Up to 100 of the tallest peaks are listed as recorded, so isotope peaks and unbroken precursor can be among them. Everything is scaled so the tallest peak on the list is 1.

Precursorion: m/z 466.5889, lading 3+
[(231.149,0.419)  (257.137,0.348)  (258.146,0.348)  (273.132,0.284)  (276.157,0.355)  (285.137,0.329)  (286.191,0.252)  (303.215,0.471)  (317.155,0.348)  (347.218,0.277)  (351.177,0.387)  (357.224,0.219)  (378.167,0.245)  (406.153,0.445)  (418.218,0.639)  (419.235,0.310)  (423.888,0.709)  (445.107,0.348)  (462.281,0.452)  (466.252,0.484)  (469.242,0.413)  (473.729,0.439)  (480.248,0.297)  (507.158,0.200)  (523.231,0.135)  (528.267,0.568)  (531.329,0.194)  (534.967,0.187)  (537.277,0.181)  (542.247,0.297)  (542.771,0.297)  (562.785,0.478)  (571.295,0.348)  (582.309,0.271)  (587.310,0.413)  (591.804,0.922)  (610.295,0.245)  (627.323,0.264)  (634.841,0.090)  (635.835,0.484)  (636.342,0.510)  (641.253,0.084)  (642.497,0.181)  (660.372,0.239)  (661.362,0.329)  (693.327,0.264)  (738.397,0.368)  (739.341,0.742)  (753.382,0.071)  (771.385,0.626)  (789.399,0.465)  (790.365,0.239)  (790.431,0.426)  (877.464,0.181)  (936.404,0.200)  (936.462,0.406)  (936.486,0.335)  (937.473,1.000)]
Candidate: KPVHFEEIDRK
Confidence in the match: very high
Chemical formula: C63H100N18O18 | Monoisotopic mass: 1396.7463 Da | Precursor error: -1.0 ppm | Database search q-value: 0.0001 | Neutral mass: 1396.745 Da | Stretches of unproven order: K1-V3, F5-E6, I8-D9, R10-K11
Peak annotations:
| m/z | ion |
|---|---|
| 303.215 | y2 |
| 531.329 | y4 |
| 660.372 | y5 |
| 936.486 | y7 |
| 537.277 | y8(2+) |
| 462.281 | b4 |
| 738.397 | b6 |
| 286.191 | y2-NH3 |
| 528.267 | y8-H2O(2+) |
| 739.341 | int. PVHFEE |

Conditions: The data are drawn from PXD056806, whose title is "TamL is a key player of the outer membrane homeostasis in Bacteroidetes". Sample source (organism): Flavobacterium johnsoniae. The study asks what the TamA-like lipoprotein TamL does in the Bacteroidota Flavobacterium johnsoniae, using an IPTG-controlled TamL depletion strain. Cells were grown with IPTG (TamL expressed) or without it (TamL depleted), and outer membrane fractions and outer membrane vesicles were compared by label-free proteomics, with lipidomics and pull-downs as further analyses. Experimental condition: medium: CYE medium. Digestion: trypsin. The measurements were made on timsTOF Pro.